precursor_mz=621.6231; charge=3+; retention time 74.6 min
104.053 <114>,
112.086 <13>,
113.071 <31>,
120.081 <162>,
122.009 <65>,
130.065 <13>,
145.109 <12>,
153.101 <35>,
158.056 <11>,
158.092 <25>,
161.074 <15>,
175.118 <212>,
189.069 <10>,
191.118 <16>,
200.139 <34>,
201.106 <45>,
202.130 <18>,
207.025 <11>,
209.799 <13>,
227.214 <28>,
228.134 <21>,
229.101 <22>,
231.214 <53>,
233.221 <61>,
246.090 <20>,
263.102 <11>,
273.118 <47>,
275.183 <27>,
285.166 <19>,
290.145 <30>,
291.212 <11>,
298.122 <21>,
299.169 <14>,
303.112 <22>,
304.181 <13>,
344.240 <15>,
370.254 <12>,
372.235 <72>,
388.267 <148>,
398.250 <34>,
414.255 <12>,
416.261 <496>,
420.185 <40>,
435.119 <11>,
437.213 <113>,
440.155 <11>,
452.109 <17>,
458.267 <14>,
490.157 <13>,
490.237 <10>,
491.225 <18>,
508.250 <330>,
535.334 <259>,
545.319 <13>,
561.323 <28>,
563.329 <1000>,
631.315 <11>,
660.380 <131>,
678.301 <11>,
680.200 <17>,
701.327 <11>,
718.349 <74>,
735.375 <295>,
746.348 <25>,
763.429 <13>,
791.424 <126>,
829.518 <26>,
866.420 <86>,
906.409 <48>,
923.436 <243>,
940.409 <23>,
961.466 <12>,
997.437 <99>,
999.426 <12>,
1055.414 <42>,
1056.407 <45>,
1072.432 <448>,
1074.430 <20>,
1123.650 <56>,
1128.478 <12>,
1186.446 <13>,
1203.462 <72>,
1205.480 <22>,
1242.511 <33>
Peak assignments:
175.118	y1
290.145	y2
437.213	y3
508.250	y4
735.375	y6
866.420	y7
923.436	y8
1072.432	y9
1203.462	y10
202.130	b1
416.261	b3
563.329	b4
660.380	b5
791.424	b6
940.409	b7
997.437	b8
1128.478	b9
1242.511	b10
158.092	y1-NH3
273.118	y2-NH3
420.185	y3-NH3
490.237	y4-H2O
491.225	y4-NH3
718.349	y6-NH3
906.409	y8-NH3
1055.414	y9-NH3
1186.446	y10-NH3
285.166	b2-H2O
398.250	b3-H2O
545.319	b4-H2O
275.183	a2
388.267	a3
535.334	a4
763.429	a6
161.074	int GM-CO
189.069	int GM
200.139	int NL-CO
201.106	int PM-CO
207.025	int C[+45.9877]G
228.134	int NL
229.101	int PM
246.090	int MN
263.102	int FD
299.169	int NLA
303.112	int GMN
435.119	int PMC[+45.9877]G
452.109	int C[+45.9877]GMN
680.200	int PMC[+45.9877]GMN
104.053	imm. M
112.086	imm. R-NH3
120.081	imm. F
145.109	cleaved tag
First choice: [+144.1021]-GTLFPMC[+45.9877]GMNLAFDR
Chance of being right: 99%
Could also be: n/a
Mods: an iTRAQ 4-plex tag on the N-terminus and methylthio (MMTS) blocking on C7
Molecular formula: C78[13C]3H127N20[15N]O21S4
Theoretical neutral mass: 1861.8469 Da
Precursor mass error: +0.3 ppm
Neutral mass: 1861.847 Da

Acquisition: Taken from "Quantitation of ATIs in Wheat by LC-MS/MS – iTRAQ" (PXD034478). Species in the dataset: Triticum aestivum and Triticum turgidum subsp. durum. Amylase/trypsin inhibitors (ATIs) were silenced in common wheat (Bobwhite, by RNAi) and durum wheat (Svevo, by CRISPR-Cas9 editing), and controls and silenced lines were compared by several LC-MS/MS quantitation approaches. In this iTRAQ dataset each durum or common wheat repetition combined the control cultivar (two channels) and one silenced line (two channels) in a 4-plex, fractionated into 12 high-pH fractions. The protein sample was treated with trypsin for digestion. Instrument used: Q Exactive HF.